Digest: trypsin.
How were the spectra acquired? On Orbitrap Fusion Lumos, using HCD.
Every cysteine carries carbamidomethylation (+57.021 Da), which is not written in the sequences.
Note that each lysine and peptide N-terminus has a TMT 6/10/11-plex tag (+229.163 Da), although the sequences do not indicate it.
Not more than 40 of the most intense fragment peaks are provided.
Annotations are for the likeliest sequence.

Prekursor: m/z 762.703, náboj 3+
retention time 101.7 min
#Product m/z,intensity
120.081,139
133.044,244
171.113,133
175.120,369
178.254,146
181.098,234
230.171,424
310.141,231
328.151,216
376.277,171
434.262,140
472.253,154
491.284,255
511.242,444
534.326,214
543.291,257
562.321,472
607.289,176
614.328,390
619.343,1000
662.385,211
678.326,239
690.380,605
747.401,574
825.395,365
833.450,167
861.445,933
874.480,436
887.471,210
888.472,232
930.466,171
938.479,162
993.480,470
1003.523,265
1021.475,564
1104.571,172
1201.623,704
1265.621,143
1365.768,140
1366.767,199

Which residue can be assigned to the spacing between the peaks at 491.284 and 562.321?
Gap of 71.037 observed, consistent with residue mass 71.037 for alanine (A).

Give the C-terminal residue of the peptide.
Arginine, written R.

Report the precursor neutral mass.
2285.087 Da, where the mass equals 3 times (m/z − 1.00728).

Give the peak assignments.
120.081  imm. F
133.044  imm. C(cam)
171.113  internal AV
175.120  y(1)+
230.171  tag ion
310.141  internal PTE-H2O
328.151  internal PTE
434.262  b(2)+
472.253  y(4)-CH4SO+
491.284  b(3)+
534.326  a(4)+
543.291  y(5)-CH4SO+
562.321  b(4)+
607.289  y(5)+
614.328  y(6)-CH4SO+
619.343  b(5)+
662.385  a(6)+
678.326  y(6)+
690.380  b(6)+
747.401  b(7)+
825.395  y(7)+
833.450  a(8)+
861.445  b(8)+
874.480  y(8)-CH4SO+
938.479  y(8)+
993.480  a(9)+
1003.523  y(9)-CH4SO+
1021.475  b(9)+
1104.571  y(10)-CH4SO+
1201.623  y(11)-CH4SO+
1265.621  y(11)+

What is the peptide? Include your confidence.
GFGAGAGNCPTEIFAAVM(ox)DR
How sure: very high
Lower-ranked matches: -